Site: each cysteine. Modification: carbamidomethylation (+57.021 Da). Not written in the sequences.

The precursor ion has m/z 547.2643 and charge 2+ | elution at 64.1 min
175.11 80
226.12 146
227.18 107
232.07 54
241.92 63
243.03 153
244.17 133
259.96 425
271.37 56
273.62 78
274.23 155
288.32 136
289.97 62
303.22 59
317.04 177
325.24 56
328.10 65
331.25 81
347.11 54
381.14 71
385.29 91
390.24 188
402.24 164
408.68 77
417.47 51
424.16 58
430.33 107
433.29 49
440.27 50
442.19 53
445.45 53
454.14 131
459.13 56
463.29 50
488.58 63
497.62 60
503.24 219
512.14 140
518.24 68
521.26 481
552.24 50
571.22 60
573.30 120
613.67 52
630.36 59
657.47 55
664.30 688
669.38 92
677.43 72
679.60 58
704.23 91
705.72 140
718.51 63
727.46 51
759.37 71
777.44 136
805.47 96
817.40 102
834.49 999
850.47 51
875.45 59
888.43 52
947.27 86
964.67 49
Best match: VCGLE[Methyl]MSQR
Confidence in the match: 0.90
Modifications: methylation on E5
Formula: C43H76N14O15S2
Theoretical neutral mass: 1092.5056 Da
Precursor error: +7.7 ppm
Backbone bonds with an ion: 7 of 8
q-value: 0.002
Assignments: 175.11 is y_1; 232.07 is a_2; 259.96 is b_2; 303.22 is y_2; 317.04 is b_3; 390.24 is y_3; 402.24 is a_4; 430.33 is b_4; 503.24 is y_4-H2O; 521.26 is y_4; 573.30 is b_5; 664.30 is y_5; 704.23 is b_6; 759.37 is y_6-H2O; 777.44 is y_6; 817.40 is y_7-NH3; 834.49 is y_7

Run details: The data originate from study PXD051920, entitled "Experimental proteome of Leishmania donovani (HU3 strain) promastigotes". The origin of the sample is Leishmania donovani. Sample conditions: strain: HU3; material: promastigote cells; time: mid-logarithmic growth phase; medium: RPMI with 10% fetal bovine serum and hemin. Protease: trypsin. Recorded on LTQ Orbitrap Velos. Fragment tolerance: 0.5 m/z.